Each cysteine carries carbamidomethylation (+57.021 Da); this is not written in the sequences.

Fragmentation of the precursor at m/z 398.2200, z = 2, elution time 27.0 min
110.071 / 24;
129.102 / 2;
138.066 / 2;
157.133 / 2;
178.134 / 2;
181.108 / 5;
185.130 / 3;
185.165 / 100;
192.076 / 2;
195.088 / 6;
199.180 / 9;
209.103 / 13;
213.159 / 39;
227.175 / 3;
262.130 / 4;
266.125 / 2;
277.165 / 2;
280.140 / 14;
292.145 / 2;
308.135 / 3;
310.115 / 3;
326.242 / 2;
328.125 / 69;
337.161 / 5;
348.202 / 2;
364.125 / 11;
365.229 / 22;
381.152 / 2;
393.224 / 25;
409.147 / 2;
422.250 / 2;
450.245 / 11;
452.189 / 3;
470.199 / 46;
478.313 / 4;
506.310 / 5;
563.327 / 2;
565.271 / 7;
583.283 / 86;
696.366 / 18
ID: VLIAAHGN[Deamidated]
Certainty: 95%
Molecular formula: C35H58N10O11
Precursor error: -4.0 ppm
Explained intensity: 85%
Bond coverage: 4 of 7
Annotation:
Imm-H: 110.07
internal IA-CO: 157.13
internal AH-CO: 181.11
internal IA: 185.13
a2: 185.17
internal HG: 195.09
internal LI-CO: 199.18
internal AH: 209.10
b2: 213.16
internal LI: 227.18
internal AHG: 266.13
internal AAH: 280.14
y6 2+: 292.15
y3-H2O: 310.12
b3: 326.24
y3: 328.13
internal AAHG: 337.16
y4-H2O: 381.15
internal IAAH: 393.22
y5: 470.20
y6: 583.28
y7: 696.37

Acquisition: Sample organism: Homo sapiens. Note that fragmentation was by HCD.